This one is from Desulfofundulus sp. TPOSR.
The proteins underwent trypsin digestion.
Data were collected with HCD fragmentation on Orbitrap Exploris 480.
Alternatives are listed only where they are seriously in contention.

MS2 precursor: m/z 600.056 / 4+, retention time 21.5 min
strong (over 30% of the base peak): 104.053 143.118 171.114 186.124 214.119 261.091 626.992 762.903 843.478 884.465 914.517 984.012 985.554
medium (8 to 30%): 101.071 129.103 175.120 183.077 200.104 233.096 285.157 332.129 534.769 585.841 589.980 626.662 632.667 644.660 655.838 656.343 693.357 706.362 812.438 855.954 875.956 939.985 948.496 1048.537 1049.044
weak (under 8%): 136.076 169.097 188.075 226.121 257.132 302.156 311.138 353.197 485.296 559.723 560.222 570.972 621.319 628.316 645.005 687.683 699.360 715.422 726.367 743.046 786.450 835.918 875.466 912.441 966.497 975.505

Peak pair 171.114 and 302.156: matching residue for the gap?
The distance between the peaks is 131.042, which fits the residue mass of methionine (M), 131.040.

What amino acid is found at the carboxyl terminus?
Arginine (R)

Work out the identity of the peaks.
[(175.120, "y1"), (485.296, "y4"), (353.197, "y6^2+"), (534.769, "y9^2+"), (655.838, "y11^2+"), (706.362, "y12^2+"), (762.903, "y13^2+"), (812.438, "y14^2+"), (855.954, "y15^2+"), (570.972, "y15^3+"), (884.465, "y16^2+"), (589.980, "y16^3+"), (948.496, "y17^2+"), (632.667, "y17^3+"), (984.012, "y18^2+"), (656.343, "y18^3+"), (1048.537, "y19^2+"), (699.360, "y19^3+"), (743.046, "y20^3+"), (171.114, "b2"), (302.156, "b3"), (875.466, "y16-H2O^2+"), (875.956, "y16-NH3^2+"), (939.985, "y17-NH3^2+"), (975.505, "y18-NH3^2+"), (143.118, "a2"), (200.104, "internal AQ"), (233.096, "internal ME-CO"), (261.091, "internal ME"), (332.129, "internal MEA"), (101.071, "imm Q"), (104.053, "imm M"), (136.076, "imm Y"), (1049.044, "y19^2+ isotope")]

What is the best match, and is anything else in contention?
AVMEAQGSVLTNKYAEGYPGRR
How sure: 99%
Not ruled out: none close

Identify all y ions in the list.
y1, y4, y6, y9, y11, y12, y13, y14, y15, y16, y17, y18, y19 and y20.

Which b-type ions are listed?
b2 and b3.

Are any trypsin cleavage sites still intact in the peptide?
2 in total, after K13 and R21.